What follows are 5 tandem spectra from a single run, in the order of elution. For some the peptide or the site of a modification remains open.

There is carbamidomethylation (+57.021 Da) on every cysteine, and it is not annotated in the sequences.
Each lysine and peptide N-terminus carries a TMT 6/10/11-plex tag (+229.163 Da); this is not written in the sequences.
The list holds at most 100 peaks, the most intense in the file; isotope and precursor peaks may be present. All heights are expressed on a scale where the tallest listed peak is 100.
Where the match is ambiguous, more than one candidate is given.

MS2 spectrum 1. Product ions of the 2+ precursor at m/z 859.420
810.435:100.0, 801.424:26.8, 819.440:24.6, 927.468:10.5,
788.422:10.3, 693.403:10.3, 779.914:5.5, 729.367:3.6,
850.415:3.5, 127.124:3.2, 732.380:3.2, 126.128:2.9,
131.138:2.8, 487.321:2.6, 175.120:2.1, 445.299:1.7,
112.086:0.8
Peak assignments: 175.120 (y1 +R), 729.367 (y6), 927.468 (y8 +PT), 487.321 (b2 +TR), 693.403 (b4-H3PO4), 810.435 (precursor-H3PO4++), 850.415 (precursor-H2O++), 112.086 (immonium R-NH3), 126.128 (tag reporter), 127.124 (tag reporter), 131.138 (tag reporter)
What it could be:
- TRHS[+79.9663]PTPQQSNR | 0.90

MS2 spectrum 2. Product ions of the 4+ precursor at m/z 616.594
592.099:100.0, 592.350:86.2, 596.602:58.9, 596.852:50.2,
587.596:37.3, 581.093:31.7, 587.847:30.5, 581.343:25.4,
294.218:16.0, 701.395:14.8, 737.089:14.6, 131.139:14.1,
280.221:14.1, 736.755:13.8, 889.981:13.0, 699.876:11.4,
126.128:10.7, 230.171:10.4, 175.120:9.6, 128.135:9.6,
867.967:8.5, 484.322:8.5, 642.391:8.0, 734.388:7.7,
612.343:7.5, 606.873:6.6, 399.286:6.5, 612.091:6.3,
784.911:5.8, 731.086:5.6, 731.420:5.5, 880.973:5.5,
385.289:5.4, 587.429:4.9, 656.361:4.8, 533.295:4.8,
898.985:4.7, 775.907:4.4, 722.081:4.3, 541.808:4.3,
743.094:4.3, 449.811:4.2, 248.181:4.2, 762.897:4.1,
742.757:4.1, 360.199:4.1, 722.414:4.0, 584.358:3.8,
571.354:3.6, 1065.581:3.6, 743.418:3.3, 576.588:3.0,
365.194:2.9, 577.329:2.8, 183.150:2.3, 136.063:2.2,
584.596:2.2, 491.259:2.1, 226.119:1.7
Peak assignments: 175.120 (y1 +R), 491.259 (y4 +STQ), 701.395 (y6 +PI), 541.808 (y9++ +PQR), 577.329 (y10++ +A), 656.361 (y12++ +SA), 699.876 (y13++ +S), 587.429 (b1 +K), 294.218 (b1++), 399.286 (b3++ +PL), 449.811 (b4++ +T), 1065.581 (y9-NH3), 533.295 (y9-NH3++), 734.388 (y14-H3PO4++), 784.911 (y15-H3PO4++), 889.981 (y17-H3PO4++), 484.322 (b5-H3PO4++), 571.354 (b7-H3PO4++), 606.873 (b8-H3PO4++), 642.391 (b9-H3PO4++), 592.099 (precursor-H3PO4++++), 612.091 (precursor-H2O++++), 612.343 (precursor-NH3++++), 230.171 (intact tag), 126.128 (tag reporter), 128.135 (tag reporter), 131.139 (tag reporter), 592.350 (precursor-H3PO4++++ 13C)
What it could be:
- KPLTS[+79.9663]SSAAPQRPISTQR | 0.95

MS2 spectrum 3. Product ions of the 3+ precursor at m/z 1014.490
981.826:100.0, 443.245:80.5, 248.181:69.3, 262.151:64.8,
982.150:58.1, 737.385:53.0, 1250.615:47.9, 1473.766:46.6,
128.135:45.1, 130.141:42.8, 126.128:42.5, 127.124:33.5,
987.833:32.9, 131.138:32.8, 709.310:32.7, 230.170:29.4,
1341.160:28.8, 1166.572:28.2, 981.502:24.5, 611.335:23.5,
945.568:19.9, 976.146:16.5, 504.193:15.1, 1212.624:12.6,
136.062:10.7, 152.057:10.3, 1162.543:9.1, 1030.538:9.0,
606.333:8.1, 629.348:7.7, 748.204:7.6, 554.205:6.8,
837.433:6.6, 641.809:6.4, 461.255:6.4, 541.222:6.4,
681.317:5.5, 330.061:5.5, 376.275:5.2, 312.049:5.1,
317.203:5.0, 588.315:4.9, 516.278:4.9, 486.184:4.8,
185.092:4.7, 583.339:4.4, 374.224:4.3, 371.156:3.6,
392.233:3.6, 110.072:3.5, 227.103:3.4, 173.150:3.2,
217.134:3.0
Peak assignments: none made
What it could be: no reliable match

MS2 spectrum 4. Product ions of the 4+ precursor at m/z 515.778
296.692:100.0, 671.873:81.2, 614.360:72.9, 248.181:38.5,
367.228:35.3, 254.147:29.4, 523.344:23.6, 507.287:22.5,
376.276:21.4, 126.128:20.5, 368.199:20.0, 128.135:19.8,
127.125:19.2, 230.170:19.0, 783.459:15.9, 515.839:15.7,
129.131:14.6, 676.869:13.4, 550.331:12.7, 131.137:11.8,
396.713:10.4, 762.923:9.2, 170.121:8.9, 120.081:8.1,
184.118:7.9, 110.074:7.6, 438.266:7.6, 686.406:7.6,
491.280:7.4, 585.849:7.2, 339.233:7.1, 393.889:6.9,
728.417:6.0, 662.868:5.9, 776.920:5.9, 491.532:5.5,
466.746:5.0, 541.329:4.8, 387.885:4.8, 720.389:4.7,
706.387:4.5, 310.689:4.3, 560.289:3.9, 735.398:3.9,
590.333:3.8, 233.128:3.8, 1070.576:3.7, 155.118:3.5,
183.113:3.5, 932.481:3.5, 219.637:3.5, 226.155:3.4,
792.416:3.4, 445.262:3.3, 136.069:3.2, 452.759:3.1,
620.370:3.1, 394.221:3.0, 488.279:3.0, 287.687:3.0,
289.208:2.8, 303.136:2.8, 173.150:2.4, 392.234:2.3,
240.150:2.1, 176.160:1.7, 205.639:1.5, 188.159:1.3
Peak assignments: none made
What it could be: unassigned

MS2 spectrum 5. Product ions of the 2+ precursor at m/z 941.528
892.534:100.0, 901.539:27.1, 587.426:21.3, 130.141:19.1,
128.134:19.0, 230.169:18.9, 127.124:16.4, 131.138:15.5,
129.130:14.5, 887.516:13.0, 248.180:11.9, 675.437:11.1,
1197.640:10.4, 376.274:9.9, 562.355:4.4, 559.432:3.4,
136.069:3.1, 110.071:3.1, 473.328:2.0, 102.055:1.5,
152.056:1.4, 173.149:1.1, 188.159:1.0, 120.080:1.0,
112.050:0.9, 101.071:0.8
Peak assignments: 376.274 (y1 +K), 562.355 (y2 +W), 675.437 (y3 +L), 887.516 (y5 +PD), 587.426 (b1 +K), 1197.640 (y9-H3PO4), 559.432 (a1), 892.534 (precursor-H3PO4++), 230.169 (intact tag), 127.124 (tag reporter), 128.134 (tag reporter), 129.130 (tag reporter), 130.141 (tag reporter), 131.138 (tag reporter)
What it could be:
- KPSGS[+79.9663]PDLWK | 0.80
- KPS[+79.9663]GSPDLWK | 0.15

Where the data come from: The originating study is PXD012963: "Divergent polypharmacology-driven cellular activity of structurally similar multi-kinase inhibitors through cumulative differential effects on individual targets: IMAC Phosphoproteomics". Biological source: Homo sapiens. The study compares two structurally related multi-kinase inhibitors, foretinib and cabozantinib, in lung cancer cells to explain their different anticancer activity. This dataset holds IMAC phosphoproteomics of H1155 cells treated with either drug or DMSO in duplicate, with all six samples combined in one TMT 6-plex pool and split into fractions. Conditions of this sample: strain: NCI-H1155; material: cells; health: lung cancer cell line; dose: 1 µM; time: 3 h; extract: IMAC phosphopeptide enrichment; tmt channels: DMSO vehicle, foretinib, cabozantinib (duplicates each). The protease here was trypsin. These spectra were measured on Q Exactive.